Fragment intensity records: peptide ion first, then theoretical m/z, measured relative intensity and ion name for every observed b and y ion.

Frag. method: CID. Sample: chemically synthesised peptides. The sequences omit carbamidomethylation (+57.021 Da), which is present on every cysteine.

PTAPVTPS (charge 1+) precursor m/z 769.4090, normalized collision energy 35
270.145 <0.03> b3,
304.150 <0.07> y3,
466.266 <0.13> b5,
500.271 <0.58> y5,
567.314 <1.00> b6,
571.309 <0.15> y6,
664.366 <0.06> b7

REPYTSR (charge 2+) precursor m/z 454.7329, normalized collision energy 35
175.119 <0.30> y1,
262.151 <0.05> y2,
263.635 <0.02> y4(2+),
273.637 <0.02> b4(2+),
286.151 <0.42> b2,
312.161 <0.18> y5(2+),
363.199 <0.05> y3,
367.677 <0.11> b6(2+),
376.682 <0.58> y6(2+),
383.204 <0.33> b3,
526.262 <0.11> y4,
546.267 <0.26> b4,
623.315 <1.00> y5,
647.315 <0.18> b5,
734.347 <0.28> b6,
752.357 <0.41> y6

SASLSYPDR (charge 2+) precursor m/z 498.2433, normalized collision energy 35
159.076 <0.06> b2,
175.119 <0.01> y1,
246.108 <0.10> b3,
359.193 <0.12> b4,
375.693 <0.01> y6(2+),
387.199 <0.48> y3,
419.209 <0.29> y7(2+),
446.225 <0.20> b5,
550.262 <0.61> y4,
609.288 <0.15> b6,
637.294 <1.00> y5,
750.378 <0.16> y6,
837.410 <0.38> y7

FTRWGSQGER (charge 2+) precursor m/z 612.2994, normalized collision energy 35
175.119 <0.19> y1,
249.123 <0.09> b2,
324.666 <0.03> b5(2+),
361.183 <0.16> y3,
405.224 <0.47> b3,
410.191 <0.06> y7(2+),
432.212 <0.03> b7(2+),
488.241 <0.28> y8(2+),
489.242 <0.09> y4,
525.244 <0.19> b9(2+),
538.765 <0.16> y9(2+),
576.274 <0.31> y5,
591.304 <0.28> b4,
633.295 <0.47> y6,
648.325 <0.09> b5,
735.357 <0.12> b6,
819.374 <1.00> y7,
863.416 <0.22> b7,
920.437 <0.12> b8,
1049.480 <0.66> b9,
1076.523 <0.09> y9

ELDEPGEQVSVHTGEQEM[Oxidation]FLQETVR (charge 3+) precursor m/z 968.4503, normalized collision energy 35
487.203 <0.03> b4,
504.278 <0.03> y4,
632.336 <0.04> y5,
745.420 <0.04> y6,
792.372 <0.01> y13(2+),
860.902 <0.10> y14(2+),
868.392 <0.02> b16(2+),
892.489 <0.03> y7,
910.436 <0.03> y15(2+),
932.913 <0.04> b17(2+),
953.952 <0.16> y16(2+),
997.447 <0.02> b9,
1003.486 <0.08> y17(2+),
1006.431 <0.01> b18(2+),
1039.524 <0.03> y8,
1067.515 <0.10> y18(2+),
1079.965 <0.02> b19(2+),
1132.037 <0.02> y19(2+),
1136.507 <0.03> b20(2+),
1160.547 <0.05> y20(2+),
1168.567 <0.02> y9,
1200.537 <0.08> b21(2+),
1209.074 <1.00> y21(2+),
1265.058 <0.03> b22(2+),
1273.595 <0.05> y22(2+),
1331.109 <0.14> y23(2+)

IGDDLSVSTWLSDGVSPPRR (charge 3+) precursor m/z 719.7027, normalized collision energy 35
286.140 <0.02> b3,
306.682 <0.01> y5(2+),
384.727 <0.05> y7(2+),
401.167 <0.10> b4,
442.241 <0.02> y8(2+),
485.757 <0.06> y9(2+),
514.251 <0.08> b5,
525.326 <0.04> y4,
542.299 <0.03> y10(2+),
601.283 <0.03> b6,
612.358 <0.02> y5,
635.339 <0.09> y11(2+),
685.862 <0.11> y12(2+),
711.426 <0.07> y6,
729.378 <0.27> y13(2+),
768.448 <0.05> y7,
778.913 <0.28> y14(2+),
822.429 <1.00> y15(2+),
878.971 <0.28> y16(2+),
883.474 <0.02> y8,
888.431 <0.01> b9,
936.484 <0.18> y17(2+),
970.506 <0.03> y9,
991.995 <0.02> b19(2+),
993.998 <0.43> y18(2+),
1022.508 <0.49> y19(2+)

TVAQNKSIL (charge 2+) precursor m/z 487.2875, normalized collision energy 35
201.123 <0.39> b2,
230.660 <0.22> y4(2+),
245.186 <0.09> y2,
272.160 <0.07> b3,
321.682 <0.02> b6(2+),
332.218 <0.02> y3,
365.198 <0.09> b7(2+),
387.229 <0.19> y7(2+),
400.219 <0.06> b4,
421.740 <0.51> b8(2+),
436.764 <0.07> y8(2+),
460.313 <0.06> y4,
514.262 <0.03> b5,
574.356 <0.12> y5,
642.357 <0.10> b6,
702.414 <0.11> y6,
729.389 <0.35> b7,
773.452 <1.00> y7,
842.473 <0.79> b8

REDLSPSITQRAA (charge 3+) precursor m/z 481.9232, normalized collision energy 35
161.092 <0.08> y2,
201.093 <0.01> b3(2+),
273.653 <0.20> y5(2+),
301.151 <0.05> b5(2+),
317.193 <0.14> y3,
330.195 <0.15> y6(2+),
349.677 <0.03> b6(2+),
373.711 <0.03> y7(2+),
393.193 <0.18> b7(2+),
401.178 <0.27> b3,
422.238 <1.00> y8(2+),
445.252 <0.47> y4,
449.735 <0.32> b8(2+),
465.754 <0.10> y9(2+),
500.259 <0.51> b9(2+),
514.262 <0.09> b4,
546.299 <0.86> y5,
564.288 <0.09> b10(2+),
579.809 <0.03> y11(2+),
601.294 <0.77> b5,
642.339 <0.31> b11(2+),
644.331 <0.02> y12(2+),
659.383 <0.12> y6,
677.857 <0.51> b12(2+),
746.416 <0.05> y7,
785.379 <0.13> b7,
843.468 <0.02> y8,
898.463 <0.09> b8